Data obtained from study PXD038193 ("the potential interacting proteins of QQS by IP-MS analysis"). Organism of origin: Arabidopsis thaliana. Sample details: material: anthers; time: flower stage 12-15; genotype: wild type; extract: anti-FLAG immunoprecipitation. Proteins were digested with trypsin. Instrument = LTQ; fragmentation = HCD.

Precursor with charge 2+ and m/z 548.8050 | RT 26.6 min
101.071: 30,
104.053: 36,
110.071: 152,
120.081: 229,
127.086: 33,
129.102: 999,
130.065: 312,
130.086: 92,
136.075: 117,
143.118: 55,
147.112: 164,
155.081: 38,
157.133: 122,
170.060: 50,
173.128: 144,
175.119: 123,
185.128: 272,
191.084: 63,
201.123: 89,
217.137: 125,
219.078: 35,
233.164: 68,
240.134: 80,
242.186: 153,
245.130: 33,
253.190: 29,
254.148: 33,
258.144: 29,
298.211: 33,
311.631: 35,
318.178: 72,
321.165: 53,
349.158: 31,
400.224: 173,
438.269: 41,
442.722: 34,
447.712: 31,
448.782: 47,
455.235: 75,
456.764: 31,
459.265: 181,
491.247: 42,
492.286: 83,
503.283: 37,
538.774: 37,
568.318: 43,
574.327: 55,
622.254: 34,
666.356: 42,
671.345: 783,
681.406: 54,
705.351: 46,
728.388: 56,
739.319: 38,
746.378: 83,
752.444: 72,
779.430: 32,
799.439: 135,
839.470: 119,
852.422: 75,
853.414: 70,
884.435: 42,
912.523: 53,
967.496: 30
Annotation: y1 +K 147.112, y3 +GN 318.178, y4 +H 455.235, y5 +L 568.318, y6 +L 681.406, y7 +A 752.444, y8 +S 839.470, b3 +GSL 258.144, y1-H2O 129.102, y1-NH3 130.086, b3-H2O 240.134, immonium H 110.071
Interpretation: GSLSALLHGNK - 0.60; or GSLSAILHGNK - 0.30
Mass alone cannot separate the I and L versions.
Neutral mass: 1095.595 Da